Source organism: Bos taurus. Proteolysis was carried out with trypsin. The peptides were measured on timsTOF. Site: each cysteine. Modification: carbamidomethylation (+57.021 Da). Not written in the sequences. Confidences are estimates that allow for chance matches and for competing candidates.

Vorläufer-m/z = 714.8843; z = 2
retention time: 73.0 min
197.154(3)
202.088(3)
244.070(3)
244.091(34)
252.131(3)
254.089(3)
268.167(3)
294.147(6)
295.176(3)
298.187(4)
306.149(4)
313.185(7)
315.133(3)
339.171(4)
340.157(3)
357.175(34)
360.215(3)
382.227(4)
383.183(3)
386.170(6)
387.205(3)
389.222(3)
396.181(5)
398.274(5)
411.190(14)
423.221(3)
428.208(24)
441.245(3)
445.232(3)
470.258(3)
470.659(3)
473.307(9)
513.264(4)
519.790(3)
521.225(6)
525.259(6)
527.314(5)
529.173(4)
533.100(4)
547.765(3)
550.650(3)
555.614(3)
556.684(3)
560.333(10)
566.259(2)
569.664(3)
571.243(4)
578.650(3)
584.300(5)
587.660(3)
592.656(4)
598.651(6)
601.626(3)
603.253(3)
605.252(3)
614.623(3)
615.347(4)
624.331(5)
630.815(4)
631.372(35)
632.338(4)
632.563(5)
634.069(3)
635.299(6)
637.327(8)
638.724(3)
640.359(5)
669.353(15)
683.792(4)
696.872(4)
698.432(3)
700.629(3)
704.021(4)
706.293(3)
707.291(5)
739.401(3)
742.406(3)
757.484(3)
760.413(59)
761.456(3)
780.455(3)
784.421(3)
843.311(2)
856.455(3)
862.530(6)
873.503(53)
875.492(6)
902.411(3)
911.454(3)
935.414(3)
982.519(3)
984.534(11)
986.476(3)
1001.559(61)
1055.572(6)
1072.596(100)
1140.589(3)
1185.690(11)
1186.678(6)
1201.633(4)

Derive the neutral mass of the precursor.
The calculation (m/z − 1.00728) × 2 returns 1427.754 Da.

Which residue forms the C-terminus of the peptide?
Lysine [K].

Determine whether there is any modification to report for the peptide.
The answer is no.

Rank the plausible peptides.
1. DQIAQLEASLAAAK (99%)

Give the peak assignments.
b2 = 244.091 | int QIA = 313.185 | b3 = 357.175 | b4-NH3 = 411.190 | b4 = 428.208 | int QIAQ = 441.245 | y5 = 473.307 | y6 = 560.333 | y7 = 631.372 | b6 = 669.353 | y8-H2O = 742.406 | y8 = 760.413 | y9 = 873.503 | y10-NH3 = 984.534 | y10 = 1001.559 | y11-NH3 = 1055.572 | y11 = 1072.596 | b11 = 1140.589 | y12 = 1185.690

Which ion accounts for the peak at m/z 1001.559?
m/z 1001.559 is y10: the last 10 residues (QLEASLAAAK), charge 1+.